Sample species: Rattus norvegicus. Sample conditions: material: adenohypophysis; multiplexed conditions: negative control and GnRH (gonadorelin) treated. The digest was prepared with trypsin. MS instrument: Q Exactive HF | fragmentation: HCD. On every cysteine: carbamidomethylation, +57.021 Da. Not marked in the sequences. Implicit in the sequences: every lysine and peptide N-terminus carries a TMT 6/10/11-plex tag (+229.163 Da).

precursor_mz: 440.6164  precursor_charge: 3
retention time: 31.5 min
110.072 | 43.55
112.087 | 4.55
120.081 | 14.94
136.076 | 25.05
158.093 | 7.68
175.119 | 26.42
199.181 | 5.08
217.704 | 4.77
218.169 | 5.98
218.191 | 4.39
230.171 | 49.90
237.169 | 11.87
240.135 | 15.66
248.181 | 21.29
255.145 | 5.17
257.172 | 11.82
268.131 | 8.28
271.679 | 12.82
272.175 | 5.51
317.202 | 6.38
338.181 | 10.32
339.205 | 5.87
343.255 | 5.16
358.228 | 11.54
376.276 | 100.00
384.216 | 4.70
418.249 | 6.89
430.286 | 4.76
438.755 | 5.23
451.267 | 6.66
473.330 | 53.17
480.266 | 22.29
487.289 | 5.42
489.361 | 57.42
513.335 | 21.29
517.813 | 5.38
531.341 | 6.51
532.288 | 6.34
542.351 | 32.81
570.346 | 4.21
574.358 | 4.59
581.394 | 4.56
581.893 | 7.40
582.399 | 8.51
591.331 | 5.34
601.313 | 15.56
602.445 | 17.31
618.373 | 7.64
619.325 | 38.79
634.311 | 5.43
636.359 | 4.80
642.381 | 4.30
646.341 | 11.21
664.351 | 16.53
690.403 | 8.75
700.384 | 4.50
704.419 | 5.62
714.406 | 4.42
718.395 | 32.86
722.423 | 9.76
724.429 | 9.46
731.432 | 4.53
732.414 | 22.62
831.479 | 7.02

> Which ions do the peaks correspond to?
y1 376.28 | y2 489.36 | y3 602.45 | b1 317.20 | b4 532.29 | b5 619.33 | b6 718.40 | b7 831.48 | b5-H2O 601.31 | b6-H2O 700.38 | a5 591.33 | a6 690.40 | cleaved tag 230.17

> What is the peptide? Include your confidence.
{"SASGSVILK": "confident"}

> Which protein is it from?
MAGUK p55 subfamily member 2 (Mpp2, D3ZAA9), residues 206 to 214 (not unique: other genes encoding it, 1).

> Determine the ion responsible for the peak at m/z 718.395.
m/z 718.395 is due to b6, that is, the first 6 residues (SASGSV), charge 1+.

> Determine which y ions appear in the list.
y1, y2 and y3.